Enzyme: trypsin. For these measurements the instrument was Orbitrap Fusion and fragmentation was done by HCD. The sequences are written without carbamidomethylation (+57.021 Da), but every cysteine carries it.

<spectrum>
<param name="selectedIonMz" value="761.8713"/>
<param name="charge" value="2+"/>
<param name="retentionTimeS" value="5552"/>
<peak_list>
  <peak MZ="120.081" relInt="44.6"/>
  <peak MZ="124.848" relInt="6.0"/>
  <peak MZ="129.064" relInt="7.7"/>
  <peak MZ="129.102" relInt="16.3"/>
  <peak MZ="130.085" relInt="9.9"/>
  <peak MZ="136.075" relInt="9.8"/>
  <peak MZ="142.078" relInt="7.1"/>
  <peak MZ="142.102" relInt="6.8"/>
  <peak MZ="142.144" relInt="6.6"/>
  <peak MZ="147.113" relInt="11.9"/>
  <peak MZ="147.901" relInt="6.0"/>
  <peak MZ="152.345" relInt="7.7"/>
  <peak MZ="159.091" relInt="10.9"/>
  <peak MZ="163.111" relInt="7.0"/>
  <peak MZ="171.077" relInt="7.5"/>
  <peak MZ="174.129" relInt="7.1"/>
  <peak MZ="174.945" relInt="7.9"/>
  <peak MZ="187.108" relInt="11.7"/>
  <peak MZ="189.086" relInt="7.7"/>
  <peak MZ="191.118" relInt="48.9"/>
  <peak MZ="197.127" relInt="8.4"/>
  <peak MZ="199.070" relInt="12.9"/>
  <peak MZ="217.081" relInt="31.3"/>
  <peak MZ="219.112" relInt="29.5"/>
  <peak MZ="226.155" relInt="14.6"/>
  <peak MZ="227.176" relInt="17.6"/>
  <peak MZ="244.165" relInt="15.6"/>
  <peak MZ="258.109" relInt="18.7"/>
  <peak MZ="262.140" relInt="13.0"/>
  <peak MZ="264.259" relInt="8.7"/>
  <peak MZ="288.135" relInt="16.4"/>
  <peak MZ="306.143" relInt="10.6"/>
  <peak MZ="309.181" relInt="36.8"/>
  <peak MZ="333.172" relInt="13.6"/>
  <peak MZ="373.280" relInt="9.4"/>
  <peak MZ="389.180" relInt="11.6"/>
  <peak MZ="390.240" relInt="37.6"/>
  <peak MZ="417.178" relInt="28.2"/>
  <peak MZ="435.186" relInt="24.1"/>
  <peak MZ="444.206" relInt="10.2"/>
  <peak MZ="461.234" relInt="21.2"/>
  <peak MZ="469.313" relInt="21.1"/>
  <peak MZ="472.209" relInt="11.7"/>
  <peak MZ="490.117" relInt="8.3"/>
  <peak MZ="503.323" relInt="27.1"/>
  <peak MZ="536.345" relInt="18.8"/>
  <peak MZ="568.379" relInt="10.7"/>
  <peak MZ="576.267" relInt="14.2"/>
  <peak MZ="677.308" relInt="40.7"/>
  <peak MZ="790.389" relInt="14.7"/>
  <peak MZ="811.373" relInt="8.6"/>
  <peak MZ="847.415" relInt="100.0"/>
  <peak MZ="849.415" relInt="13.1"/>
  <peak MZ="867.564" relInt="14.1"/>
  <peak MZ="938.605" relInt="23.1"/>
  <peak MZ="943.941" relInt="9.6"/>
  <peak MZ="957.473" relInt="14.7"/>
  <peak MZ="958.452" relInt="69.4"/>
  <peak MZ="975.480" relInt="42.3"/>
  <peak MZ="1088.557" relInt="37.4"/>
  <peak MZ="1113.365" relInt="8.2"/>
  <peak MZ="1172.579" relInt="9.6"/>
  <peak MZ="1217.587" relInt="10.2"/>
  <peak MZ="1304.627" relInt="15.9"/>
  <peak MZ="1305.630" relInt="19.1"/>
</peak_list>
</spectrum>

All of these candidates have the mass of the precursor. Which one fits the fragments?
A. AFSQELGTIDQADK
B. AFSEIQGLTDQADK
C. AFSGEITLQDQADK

Choice B, AFSEIQGLTDQADK. Matched fragment ions of the b and y series: 11 for A, 15 for B and 9 for C.

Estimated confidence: very strong, 99%
Interpreted peaks: 120.08 is F immonium; 129.10 is y1-18; 130.09 is y1-17; 147.11 is y1; 189.09 is int(SE-28); 191.12 is a2; 199.07 is int(SE-18); 217.08 is int(SE); 219.11 is b2; 262.14 is y2; 288.14 is b3-18; 306.14 is b3; 333.17 is y3; 417.18 is b4-18; 435.19 is b4; 444.21 is y4-17; 461.23 is y4; 576.27 is y5; 677.31 is y6; 790.39 is y7; 847.42 is y8; 957.47 is y9-18; 958.45 is y9-17; 975.48 is y9; 1088.56 is y10; 1217.59 is y11; 1304.63 is y12; 1305.63 is y12+i